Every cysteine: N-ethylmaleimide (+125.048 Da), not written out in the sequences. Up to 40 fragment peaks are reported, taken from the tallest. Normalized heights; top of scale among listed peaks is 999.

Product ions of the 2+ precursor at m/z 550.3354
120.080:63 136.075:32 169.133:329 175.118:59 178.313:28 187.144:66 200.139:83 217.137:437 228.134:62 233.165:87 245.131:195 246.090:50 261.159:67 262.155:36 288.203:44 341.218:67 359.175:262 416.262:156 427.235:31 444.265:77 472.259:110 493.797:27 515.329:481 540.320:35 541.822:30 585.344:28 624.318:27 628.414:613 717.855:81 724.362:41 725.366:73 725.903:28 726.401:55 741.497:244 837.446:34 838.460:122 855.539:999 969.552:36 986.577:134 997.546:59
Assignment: LMNLLVQLR - 99%
Modified residues: none
Elemental formula: C49H90N14O12S
Calculated monoisotopic mass: 1098.6583 Da
Share of listed intensity explained: 76%
Backbone bonds with an ion: 8 of 8
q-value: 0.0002
Residues the ladder does not order: none
Explained peaks:
  175.12 y1
  288.20 y2
  416.26 y3
  515.33 y4
  628.41 y5
  741.50 y6
  855.54 y7
  986.58 y8
  493.80 y8++
  245.13 b2
  359.18 b3
  472.26 b4
  585.34 b5
  969.55 y8-NH3
  217.14 a2
  444.27 a4
  541.82 parent-NH3++
  200.14 int(NL-CO)
  228.13 int(NL)
  246.09 int(MN)
  341.22 int(NLL)

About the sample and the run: The study's record names Yarrowia lipolytica and Rhodotorula toruloides. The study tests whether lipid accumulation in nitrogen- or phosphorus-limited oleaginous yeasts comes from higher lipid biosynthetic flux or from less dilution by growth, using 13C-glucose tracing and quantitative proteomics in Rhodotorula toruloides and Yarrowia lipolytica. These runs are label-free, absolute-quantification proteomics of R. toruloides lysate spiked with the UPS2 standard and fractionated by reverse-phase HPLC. Digestion: trypsin. Precursor fragmentation: HCD.